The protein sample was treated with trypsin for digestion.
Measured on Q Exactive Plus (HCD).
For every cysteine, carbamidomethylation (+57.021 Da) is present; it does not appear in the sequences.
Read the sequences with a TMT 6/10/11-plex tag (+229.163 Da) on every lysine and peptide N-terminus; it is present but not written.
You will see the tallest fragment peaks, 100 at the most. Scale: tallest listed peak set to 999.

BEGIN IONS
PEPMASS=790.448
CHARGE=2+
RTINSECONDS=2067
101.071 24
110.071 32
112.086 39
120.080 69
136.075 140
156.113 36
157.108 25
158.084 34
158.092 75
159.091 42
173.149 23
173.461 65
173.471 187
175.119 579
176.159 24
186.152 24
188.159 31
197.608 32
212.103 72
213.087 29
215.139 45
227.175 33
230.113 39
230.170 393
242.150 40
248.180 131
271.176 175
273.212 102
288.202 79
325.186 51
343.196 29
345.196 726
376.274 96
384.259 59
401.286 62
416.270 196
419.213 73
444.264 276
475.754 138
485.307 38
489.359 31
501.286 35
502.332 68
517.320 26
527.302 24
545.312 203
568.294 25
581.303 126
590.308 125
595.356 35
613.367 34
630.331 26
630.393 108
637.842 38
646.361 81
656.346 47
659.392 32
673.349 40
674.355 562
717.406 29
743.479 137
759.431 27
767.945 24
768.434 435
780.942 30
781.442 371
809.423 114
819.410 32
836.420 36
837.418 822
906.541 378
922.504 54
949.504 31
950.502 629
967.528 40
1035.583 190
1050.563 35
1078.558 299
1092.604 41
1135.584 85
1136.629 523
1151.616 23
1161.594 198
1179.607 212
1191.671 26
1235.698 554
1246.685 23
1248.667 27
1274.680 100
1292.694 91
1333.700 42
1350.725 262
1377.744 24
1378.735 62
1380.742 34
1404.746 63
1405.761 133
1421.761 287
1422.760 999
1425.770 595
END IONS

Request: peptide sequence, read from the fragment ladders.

Taking the precursor at m/z 790.448 with its charge of 2+, we get a neutral mass of 1578.881 Da.

y-ion ladder, read starting at the C-terminus, from H2O plus a proton (19.018):
y1 175.119: +156.101 = R
y2 288.202: +113.083 = L/I
y3 401.286: +113.084 = L/I
y4 502.332: +101.046 = T
y5 630.393: +128.061 = Q
y6 743.479: +113.086 = L/I
y7 906.541: +163.062 = Y
y8 1035.583: +129.042 = E
y9 1136.629: +101.046 = T
y10 1235.698: +99.069 = V
Going from the last y ion to the whole peptide (MH+): 344.19 = D with the terminal +229.16

Beginning at a proton (1.007), read the b ions from the N-terminus:
b1 345.196: +344.189 = D with the terminal +229.16
b2 444.264: +99.068 = V
b3 545.312: +101.048 = T
b4 674.355: +129.043 = E
b5 837.418: +163.063 = Y
b6 950.502: +113.084 = L/I
b7 1078.558: +128.056 = Q
b8 1179.607: +101.049 = T
b9 1292.694: +113.087 = L/I
The last b ion falls 269.18 short of MH+ minus water, which corresponds to maybe L/I + R; order not shown

We match the spectrum to DVTEYLQTLLR, calculated mass 1578.882 Da. The ladders do not distinguish L from I.

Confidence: 0.99
Peak labels: y1 (175.119); y2 (288.202); y3 (401.286); y4 (502.332); y5 (630.393); y6 (743.479); y7 (906.541); y8 (1035.583); y9 (1136.629); y10 (1235.698); b1 (345.196); b2 (444.264); b3 (545.312); b4 (674.355); b5 (837.418); b6 (950.502); b7 (1078.558); b8 (1179.607); b9 (1292.694); y1-18 (157.108); y1-17 (158.092); y2-17 (271.176); y3-17 (384.259); y4-17 (485.307); y5-17 (613.367); b3-18 (527.302); b4-18 (656.346); b5-18 (819.410); b8-18 (1161.594); b9-18 (1274.680); a2 (416.270); a3 (517.320); a4 (646.361); a5 (809.423); a6 (922.504); a7 (1050.563); a8 (1151.616); p-18^2 (781.442); internal-QT-18 (212.103); internal-TL (215.139); internal-LL (227.175); internal-QT (230.113); internal-LQ (242.150); internal-LQT-18 (325.186); internal-LQT (343.196); Imm-Q (101.071); Imm-R-17 (112.086); Imm-Y (136.075); intact tag (230.170)